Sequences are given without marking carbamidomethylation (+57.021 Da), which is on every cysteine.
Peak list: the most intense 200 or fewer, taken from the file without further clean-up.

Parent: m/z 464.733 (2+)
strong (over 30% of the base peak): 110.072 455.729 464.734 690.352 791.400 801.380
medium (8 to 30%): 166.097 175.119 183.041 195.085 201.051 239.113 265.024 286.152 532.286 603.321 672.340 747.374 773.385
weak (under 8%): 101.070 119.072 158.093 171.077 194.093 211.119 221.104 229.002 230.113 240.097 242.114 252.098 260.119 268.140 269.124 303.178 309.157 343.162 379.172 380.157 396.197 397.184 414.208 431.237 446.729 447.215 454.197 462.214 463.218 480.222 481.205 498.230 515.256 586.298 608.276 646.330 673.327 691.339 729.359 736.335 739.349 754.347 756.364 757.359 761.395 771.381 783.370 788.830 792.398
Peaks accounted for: 175.119 y(1) +R, 303.178 y(2) +Q, 431.237 y(3) +Q, 532.286 y(4) +T, 603.321 y(5) +A, 690.352 y(6) +S, 791.400 y(7) +T, 239.113 b(2) +HT, 397.184 b(4) +SA, 498.230 b(5) +T, 754.347 b(7) +QQ, 158.093 y(1)-NH3, 286.152 y(2)-NH3, 414.208 y(3)-NH3, 515.256 y(4)-NH3, 586.298 y(5)-NH3, 672.340 y(6)-H2O, 673.327 y(6)-NH3, 773.385 y(7)-H2O, 221.104 b(2)-H2O, 379.172 b(4)-H2O, 480.222 b(5)-H2O, 608.276 b(6)-H2O, 736.335 b(7)-H2O, 211.119 a(2), 455.729 prec-H2O 2+, 464.734 prec 2+, 230.113 int. TQ, 101.070 imm(Q), 110.072 imm(H), 792.398 y(7) 13C
Rank 1: HTSATQQR (99%)
Formula: C36H61N15O14
Intensity explained: 69%
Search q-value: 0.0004
Precursor neutral mass: 927.451 Da

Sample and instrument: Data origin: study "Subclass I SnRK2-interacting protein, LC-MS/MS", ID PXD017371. The biological material was derived from Arabidopsis thaliana. Co-IP with anti-GFP MicroBeads, in-gel Trypsin/Lys-C digestion, GL-Tip SDB/GC desalting; nanoLC (C18 monolithic column) with TripleTOF 5600, top 20 data-dependent MS/MS. Sample conditions: material: seedlings, GFP immunoprecipitate; extract: anti-GFP co-immunoprecipitation. Proteolytic enzyme: trypsin. Tandem mass spectra were obtained on TripleTOF 5600.